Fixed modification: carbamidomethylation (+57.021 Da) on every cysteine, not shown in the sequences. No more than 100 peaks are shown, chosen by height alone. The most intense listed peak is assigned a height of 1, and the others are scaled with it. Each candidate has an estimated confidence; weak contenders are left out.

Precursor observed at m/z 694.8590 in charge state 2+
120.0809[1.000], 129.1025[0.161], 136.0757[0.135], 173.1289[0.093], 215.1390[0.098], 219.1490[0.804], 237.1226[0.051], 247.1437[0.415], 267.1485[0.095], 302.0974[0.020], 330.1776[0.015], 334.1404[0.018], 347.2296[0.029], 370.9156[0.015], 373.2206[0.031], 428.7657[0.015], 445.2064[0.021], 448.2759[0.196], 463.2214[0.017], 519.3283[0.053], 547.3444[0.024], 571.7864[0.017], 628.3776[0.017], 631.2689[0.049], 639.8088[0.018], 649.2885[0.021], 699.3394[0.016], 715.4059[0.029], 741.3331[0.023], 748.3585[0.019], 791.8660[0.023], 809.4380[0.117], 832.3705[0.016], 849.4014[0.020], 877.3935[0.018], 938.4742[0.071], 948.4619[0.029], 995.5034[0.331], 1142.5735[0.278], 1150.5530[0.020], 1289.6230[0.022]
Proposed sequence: VFFGEDFVTVTK
Posterior probability: 99%
Modifications: none; Mass error: +0.8 ppm; Intensity explained: 78%; Backbone bonds with an ion: 7 of 11; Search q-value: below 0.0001; Protein match: NFU1 iron-sulfur cluster scaffold homolog, mitochondrial (nfu-1, Q21915)
Matched peaks: {"120.0809": "Imm-F", "219.1490": "a2", "247.1437": "b2", "995.5034": "y9", "1142.5735": "y10", "448.2759": "y4", "129.1025": "y1-H2O", "809.4380": "y7", "938.4742": "y8", "347.2296": "y3", "547.3444": "y5", "302.0974": "internal-GED", "334.1404": "internal-FGE", "463.2214": "internal-DFVT", "571.7864": "y10++"}

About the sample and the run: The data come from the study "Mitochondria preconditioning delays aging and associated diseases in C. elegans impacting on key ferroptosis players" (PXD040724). Sample: Caenorhabditis elegans. Experimental condition: material: whole worms; extract: tryptic digest of worm lysate. Digestion was done with trypsin. Instrument used: Q Exactive.